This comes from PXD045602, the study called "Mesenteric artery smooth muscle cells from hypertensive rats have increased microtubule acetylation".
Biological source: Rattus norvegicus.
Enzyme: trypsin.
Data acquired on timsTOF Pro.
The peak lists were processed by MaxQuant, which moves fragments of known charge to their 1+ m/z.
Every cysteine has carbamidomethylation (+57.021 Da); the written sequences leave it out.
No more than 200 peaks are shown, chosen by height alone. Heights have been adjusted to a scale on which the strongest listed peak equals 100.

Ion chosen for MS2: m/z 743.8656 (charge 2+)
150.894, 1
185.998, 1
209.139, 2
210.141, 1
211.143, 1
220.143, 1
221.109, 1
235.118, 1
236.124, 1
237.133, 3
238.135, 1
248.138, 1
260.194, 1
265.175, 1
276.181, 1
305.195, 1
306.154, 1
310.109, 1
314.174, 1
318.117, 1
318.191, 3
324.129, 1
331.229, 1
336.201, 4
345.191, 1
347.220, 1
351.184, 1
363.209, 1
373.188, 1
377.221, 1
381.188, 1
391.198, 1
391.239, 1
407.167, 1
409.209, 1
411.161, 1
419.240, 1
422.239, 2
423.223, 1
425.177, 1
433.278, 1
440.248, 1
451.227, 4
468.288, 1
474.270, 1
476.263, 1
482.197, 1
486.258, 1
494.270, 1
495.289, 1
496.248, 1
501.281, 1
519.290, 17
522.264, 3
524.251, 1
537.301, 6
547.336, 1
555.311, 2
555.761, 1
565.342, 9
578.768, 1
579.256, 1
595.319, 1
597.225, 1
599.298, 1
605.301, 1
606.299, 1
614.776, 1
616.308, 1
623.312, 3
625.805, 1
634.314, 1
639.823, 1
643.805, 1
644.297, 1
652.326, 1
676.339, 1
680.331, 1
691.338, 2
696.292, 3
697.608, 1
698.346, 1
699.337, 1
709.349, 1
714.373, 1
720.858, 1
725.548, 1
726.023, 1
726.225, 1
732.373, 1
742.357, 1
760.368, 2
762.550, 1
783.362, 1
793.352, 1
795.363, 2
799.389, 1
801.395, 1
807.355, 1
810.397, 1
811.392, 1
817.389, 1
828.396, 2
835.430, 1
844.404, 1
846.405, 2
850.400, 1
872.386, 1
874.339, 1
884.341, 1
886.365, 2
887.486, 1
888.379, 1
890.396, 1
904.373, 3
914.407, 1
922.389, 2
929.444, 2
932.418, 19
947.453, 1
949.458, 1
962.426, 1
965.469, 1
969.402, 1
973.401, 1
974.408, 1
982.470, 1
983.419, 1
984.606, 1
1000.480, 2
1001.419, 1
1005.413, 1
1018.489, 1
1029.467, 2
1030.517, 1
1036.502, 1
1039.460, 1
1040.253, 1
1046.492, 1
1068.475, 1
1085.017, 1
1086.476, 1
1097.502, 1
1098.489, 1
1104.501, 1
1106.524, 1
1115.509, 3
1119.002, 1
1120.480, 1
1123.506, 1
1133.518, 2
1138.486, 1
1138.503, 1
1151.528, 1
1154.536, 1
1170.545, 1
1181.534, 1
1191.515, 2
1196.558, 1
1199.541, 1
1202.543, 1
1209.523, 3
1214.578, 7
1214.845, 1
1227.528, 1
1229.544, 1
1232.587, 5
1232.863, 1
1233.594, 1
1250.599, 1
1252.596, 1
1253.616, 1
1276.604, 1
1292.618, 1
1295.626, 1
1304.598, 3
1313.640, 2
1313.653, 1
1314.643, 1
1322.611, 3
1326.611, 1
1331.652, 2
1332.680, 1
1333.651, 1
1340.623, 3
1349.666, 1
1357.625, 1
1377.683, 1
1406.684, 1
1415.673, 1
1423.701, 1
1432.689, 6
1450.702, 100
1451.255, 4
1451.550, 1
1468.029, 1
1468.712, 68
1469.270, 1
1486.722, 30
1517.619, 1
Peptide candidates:
#1 HVVDATHGDSHALK - 0.75
Precursor neutral mass: 1485.717 Da
Fragment annotation: 209.139 [a2], 210.141 [a2 isotope], 237.133 [b2], 238.135 [b2 isotope], 260.194 [y2], 318.191 [b3-H2O], 331.229 [y3], 336.201 [b3], 451.227 [b4], 468.288 [y4], 494.270 [a5], 522.264 [b5], 595.319 [a6], 605.301 [b6-H2O], 623.312 [b6], 625.805 [y12²⁺], 732.373 [a7], 760.368 [b7], 817.389 [b8], 914.407 [b9-H2O], 932.418 [b9], 965.469 [y9], 1036.502 [y10], 1133.518 [y11-H2O], 1138.503 [b11-H2O], 1151.528 [y11], 1209.523 [b12-H2O], 1232.587 [y12-H2O], 1233.594 [y12-H2O isotope], 1250.599 [y12], 1322.611 [b13-H2O], 1331.652 [y13-H2O], 1340.623 [b13], 1349.666 [y13], 1486.722 [prec]